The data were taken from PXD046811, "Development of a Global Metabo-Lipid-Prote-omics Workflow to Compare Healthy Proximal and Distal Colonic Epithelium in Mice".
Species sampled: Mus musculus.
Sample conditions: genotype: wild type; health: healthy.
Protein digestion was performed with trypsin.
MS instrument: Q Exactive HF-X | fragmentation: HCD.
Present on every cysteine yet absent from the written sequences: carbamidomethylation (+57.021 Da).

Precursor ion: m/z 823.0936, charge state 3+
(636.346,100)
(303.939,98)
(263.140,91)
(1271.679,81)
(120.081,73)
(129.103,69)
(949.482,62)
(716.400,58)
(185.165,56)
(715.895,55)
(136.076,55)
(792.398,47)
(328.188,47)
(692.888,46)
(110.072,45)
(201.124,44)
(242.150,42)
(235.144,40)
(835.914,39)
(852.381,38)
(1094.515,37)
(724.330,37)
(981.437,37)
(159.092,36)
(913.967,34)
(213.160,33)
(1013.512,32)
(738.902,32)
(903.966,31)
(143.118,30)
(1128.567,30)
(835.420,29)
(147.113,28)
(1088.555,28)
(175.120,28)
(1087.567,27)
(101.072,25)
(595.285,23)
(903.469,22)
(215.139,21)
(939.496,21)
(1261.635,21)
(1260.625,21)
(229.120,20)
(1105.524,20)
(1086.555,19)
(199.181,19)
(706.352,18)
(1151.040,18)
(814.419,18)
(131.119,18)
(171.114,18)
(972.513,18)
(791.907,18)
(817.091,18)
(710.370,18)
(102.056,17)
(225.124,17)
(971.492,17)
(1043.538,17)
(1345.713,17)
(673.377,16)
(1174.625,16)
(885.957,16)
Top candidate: LVDLEAGVSPWN[Deamidated]VSHSILETSGR
Posterior probability: 65%
Alternatives: LVDLEAGVSPWNVSHSILETSGR isolated at M+1, probability 15%; none of these, probability 20%
A deamidated peptide is hard to tell from a heavier isotope of the unmodified one.
Fragment annotation for the leading candidate:
102.06	imm E
110.07	imm H
159.09	imm W
175.12	y1
185.17	a2
213.16	b2
328.19	b3
792.40	y14++
817.09	p-H2O+++
835.91	y15++
903.47	b17++
903.97	b17++ 13C
913.97	y17++
949.48	y18++
1086.56	y10